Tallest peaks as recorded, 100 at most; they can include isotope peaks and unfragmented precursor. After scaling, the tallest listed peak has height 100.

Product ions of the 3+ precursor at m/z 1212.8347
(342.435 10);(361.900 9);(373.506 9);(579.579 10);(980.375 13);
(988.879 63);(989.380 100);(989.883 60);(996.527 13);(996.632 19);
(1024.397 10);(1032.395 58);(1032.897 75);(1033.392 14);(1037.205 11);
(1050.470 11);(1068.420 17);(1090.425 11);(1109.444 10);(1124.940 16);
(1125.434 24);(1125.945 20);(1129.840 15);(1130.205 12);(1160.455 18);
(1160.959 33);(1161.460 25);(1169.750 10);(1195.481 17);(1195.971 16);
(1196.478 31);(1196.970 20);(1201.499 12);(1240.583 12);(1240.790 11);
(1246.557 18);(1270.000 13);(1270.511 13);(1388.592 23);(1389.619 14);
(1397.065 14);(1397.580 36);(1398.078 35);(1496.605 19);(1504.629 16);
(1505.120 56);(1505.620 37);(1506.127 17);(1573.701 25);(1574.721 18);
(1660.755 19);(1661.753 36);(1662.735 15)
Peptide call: SSQYYSQGPTFAANASPFCDDYQDEDEETDQK
Confidence: uncertain, 60%
Alternative assignments: something else (uncertain, 40%)
Measured neutral mass: 3635.482 Da
Annotated peaks: 980.375 is y16-NH3++, 988.879 is y16++, 989.380 is y16++ isotope, 989.883 is y16++ 2nd isotope, 1032.395 is y17++, 1032.897 is y17++ isotope, 1033.392 is y17++ 2nd isotope, 1090.425 is y9-H2O, 1124.940 is y19++, 1125.434 is y19++ isotope, 1125.945 is y19++ 2nd isotope, 1160.455 is y20++, 1160.959 is y20++ isotope, 1161.460 is y20++ 2nd isotope, 1246.557 is b11, 1388.592 is b13, 1397.065 is y25++, 1496.605 is y12-H2O, 1504.629 is y27++, 1573.701 is b15, 1660.755 is b16, 1661.753 is b16 isotope

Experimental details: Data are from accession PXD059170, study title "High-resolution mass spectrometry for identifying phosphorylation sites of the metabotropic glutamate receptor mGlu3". Sample: Homo sapiens. Conditions of this sample: strain: HEK293F; material: purified mGlu3-beta-arrestin1-scFv30 protein complex; genotype: co-expression of FLAG-mGlu3, beta-arrestin1-scFv30 and GRK2; medium: SMM293-TII expression medium; time: 48 h post-transfection; extract: Fe-NTA phosphopeptide enrichment of tryptic digest. Protein cleavage by trypsin. Instrument = Orbitrap Fusion; fragmentation = CID.